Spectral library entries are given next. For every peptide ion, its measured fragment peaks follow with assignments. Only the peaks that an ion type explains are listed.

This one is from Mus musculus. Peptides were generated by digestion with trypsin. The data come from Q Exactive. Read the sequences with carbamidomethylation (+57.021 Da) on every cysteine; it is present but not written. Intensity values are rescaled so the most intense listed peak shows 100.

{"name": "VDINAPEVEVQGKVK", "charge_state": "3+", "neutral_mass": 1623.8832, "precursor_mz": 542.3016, "peaks": {"1112.638": [98, "y10"], "886.533": [48, "y8"], "787.469": [19, "y7"], "658.429": [20, "y6"], "559.359": [23, "y5"], "556.821": [100, "y10²⁺"], "343.164": [27, "int(DIN)"], "246.184": [17, "y2"], "229.120": [17, "int(DI)"], "228.136": [62, "int(IN)"], "227.104": [22, "int(PE)"], "215.104": [44, "b2"], "201.125": [56, "int(DI-CO)"], "199.110": [20, "int(PE-CO)"], "187.109": [56, "a2"], "186.089": [14, "int(NA)"], "169.099": [25, "int(AP)"], "158.094": [41, "int(NA-CO)"], "147.114": [22, "y1"], "130.088": [20, "y1-NH3"], "129.103": [55, "y1-H2O"]}}
Estimated confidence: confident, 99%